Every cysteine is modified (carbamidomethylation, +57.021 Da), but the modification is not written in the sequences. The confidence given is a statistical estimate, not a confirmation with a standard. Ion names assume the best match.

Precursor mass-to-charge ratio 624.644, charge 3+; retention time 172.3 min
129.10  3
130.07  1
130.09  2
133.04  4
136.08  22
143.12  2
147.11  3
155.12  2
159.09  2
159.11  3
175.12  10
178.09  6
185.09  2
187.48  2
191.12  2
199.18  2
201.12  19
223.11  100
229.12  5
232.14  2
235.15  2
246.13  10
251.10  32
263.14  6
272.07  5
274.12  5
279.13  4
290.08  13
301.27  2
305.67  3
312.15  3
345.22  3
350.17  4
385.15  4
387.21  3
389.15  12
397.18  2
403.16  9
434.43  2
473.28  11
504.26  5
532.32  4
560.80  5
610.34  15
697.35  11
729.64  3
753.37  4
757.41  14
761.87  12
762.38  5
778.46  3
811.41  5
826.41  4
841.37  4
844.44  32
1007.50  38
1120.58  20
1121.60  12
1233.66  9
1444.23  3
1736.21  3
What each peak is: 175.12 (y1 +R) | 232.14 (y2 +G) | 345.22 (y3 +L) | 473.28 (y4 +Q) | 610.34 (y5 +H) | 305.67 (y5(2+)) | 757.41 (y6 +F) | 844.44 (y7 +S) | 1007.50 (y8 +Y) | 504.26 (y8(2+)) | 1120.58 (y9 +L) | 560.80 (y9(2+)) | 1233.66 (y10 +L) | 697.35 (y11(2+) +C) | 761.87 (y12(2+) +E) | 811.41 (y13(2+) +V) | 251.10 (b2 +SY) | 350.17 (b3 +V) | 753.37 (y12-17(2+)) | 223.11 (a2) | 201.12 (int. VE-28) | 229.12 (int. VE) | 246.13 (int. CL-28) | 263.14 (int. YV) | 272.07 (int. EC-18) | 274.12 (int. CL) | 290.08 (int. EC) | 385.15 (int. ECL-18) | 387.21 (int. CLL) | 389.15 (int. VEC) | 403.16 (int. ECL) | 133.04 (imm C(cam)) | 136.08 (imm Y)
Leading candidate: SYVECLLYSFHQLGR
Assignment confidence: 0.99
Alternatives: none found
PTMs: only the fixed ones
Chemical formula: C85H126N22O24S
Matched intensity: 83%
Precursor neutral mass: 1870.910 Da
Residues the ladder does not order: S1-Y2

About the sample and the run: The sample was sourced from Homo sapiens. Sample details: strain: LoVo. Fragmentation by HCD.